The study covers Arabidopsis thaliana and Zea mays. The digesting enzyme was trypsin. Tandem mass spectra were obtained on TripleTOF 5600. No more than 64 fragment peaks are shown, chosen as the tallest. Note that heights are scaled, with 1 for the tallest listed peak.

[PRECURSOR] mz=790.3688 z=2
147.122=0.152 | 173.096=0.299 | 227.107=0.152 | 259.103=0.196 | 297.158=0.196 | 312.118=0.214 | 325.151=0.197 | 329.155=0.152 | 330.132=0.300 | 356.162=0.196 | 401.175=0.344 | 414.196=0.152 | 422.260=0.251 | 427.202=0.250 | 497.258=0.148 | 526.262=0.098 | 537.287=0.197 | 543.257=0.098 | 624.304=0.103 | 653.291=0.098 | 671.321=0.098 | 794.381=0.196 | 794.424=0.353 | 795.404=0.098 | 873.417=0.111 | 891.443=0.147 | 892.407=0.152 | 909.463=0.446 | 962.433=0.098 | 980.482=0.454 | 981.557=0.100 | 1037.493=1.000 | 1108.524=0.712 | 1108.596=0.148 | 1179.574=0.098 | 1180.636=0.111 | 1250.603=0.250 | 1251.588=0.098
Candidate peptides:
  AEEAAAGADGLSDFQK	very strong
PTMs: none
Error: +4.3 ppm
Bond coverage: 10 of 15
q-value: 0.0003
Order not shown by the fragments: A1-E3, G10-L11, F14-K16
Marked peaks:
| m/z | ion |
|---|---|
| 173.096 | a2 |
| 312.118 | b3-H2O |
| 330.132 | b3 |
| 401.175 | b4 |
| 422.260 | y3 |
| 537.287 | y4 |
| 543.257 | b6 |
| 624.304 | y5 |
| 653.291 | b8-H2O |
| 671.321 | b8 |
| 794.424 | y7 |
| 891.443 | y8-H2O |
| 892.407 | y8-NH3 |
| 909.463 | y8 |
| 962.433 | y9-H2O |
| 980.482 | y9 |
| 1037.493 | y10 |
| 1108.524 | y11 |
| 1179.574 | y12 |
| 1250.603 | y13 |
| 1251.588 | y13+i |